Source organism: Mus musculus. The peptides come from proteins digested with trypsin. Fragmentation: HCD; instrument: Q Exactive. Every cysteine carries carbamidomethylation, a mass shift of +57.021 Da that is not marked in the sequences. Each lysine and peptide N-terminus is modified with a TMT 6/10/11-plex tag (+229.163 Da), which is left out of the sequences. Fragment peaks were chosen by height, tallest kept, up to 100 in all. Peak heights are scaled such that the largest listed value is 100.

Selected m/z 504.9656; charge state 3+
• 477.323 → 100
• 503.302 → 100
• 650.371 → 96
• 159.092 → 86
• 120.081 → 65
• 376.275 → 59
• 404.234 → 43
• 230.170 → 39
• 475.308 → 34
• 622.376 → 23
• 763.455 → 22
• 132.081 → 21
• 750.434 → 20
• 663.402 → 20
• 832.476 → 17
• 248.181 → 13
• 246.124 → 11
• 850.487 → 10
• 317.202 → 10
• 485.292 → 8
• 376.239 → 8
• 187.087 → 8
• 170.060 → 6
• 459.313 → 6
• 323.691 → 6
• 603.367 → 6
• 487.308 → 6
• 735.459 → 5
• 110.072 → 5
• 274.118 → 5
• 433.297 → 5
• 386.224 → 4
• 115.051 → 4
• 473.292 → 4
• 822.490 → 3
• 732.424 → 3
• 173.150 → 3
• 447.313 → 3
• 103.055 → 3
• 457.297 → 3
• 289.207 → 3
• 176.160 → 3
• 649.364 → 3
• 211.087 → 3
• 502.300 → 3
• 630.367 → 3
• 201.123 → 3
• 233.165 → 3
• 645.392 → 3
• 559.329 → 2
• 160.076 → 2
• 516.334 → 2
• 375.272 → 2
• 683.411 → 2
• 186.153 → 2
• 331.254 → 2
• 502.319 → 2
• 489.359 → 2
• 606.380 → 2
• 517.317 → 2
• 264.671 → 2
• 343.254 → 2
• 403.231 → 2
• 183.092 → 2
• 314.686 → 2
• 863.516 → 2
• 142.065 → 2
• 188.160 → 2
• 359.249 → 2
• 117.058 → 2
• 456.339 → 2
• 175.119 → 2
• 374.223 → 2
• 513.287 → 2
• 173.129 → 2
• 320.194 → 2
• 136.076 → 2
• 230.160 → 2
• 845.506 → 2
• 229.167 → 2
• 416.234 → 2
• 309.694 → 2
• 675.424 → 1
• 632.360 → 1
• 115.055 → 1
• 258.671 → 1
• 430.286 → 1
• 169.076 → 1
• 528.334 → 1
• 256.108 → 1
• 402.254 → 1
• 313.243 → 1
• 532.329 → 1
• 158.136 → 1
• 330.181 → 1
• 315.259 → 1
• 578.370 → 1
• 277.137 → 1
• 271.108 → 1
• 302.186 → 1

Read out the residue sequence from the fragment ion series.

The precursor m/z of 504.9656 at charge 3+ translates to a neutral mass of 1511.875 Da.

From a start of water plus a proton (19.018), the y ions read from the C-terminal end:
y1 376.275: +357.257 = K(+229.16)
y2 477.323: +101.048 = T
y3 663.402: +186.079 = W
y4 750.434: +87.032 = S
y5 863.516: +113.082 = L/I
Subtract the last y ion from the whole peptide (MH+): 649.37 = a gap, not read here

b ladder, starting at 1.007 for a proton, read from the N-terminus:
b1 317.202: +316.195 = S with the terminal +229.16
b2 404.234: +87.032 = S
b3 503.302: +99.068 = V
b4 650.371: +147.069 = F
b5 763.455: +113.084 = L/I
b6 850.487: +87.032 = S
What remains between the final b ion and the whole peptide (MH+, less water)? 644.38 = a gap, not read here

The peptide comes out as SSVFLSWTK, calculated mass 1511.875 Da. The masses do not tell L from I, so that choice is not read from the ladders.

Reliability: 0.99
Fragment assignments:
120.081  imm F
159.092  imm W
173.129  int. LS-CO
201.123  int. LS
230.160  y2-H2O^2+
230.170  tag ion
246.124  int. SW-CO
256.108  int. SW-H2O
274.118  int. SW
289.207  a1
317.202  b1
323.691  y3-NH3^2+
359.249  y1-NH3
376.239  a2
376.275  y1
386.224  b2-H2O
404.234  b2
459.313  y2-H2O
475.308  a3
477.323  y2
485.292  b3-H2O
503.302  b3
622.376  a4
632.360  b4-H2O
645.392  y3-H2O
650.371  b4
663.402  y3
732.424  y4-H2O
735.459  a5
750.434  y4
763.455  b5
822.490  a6
832.476  b6-H2O
845.506  y5-H2O
850.487  b6
863.516  y5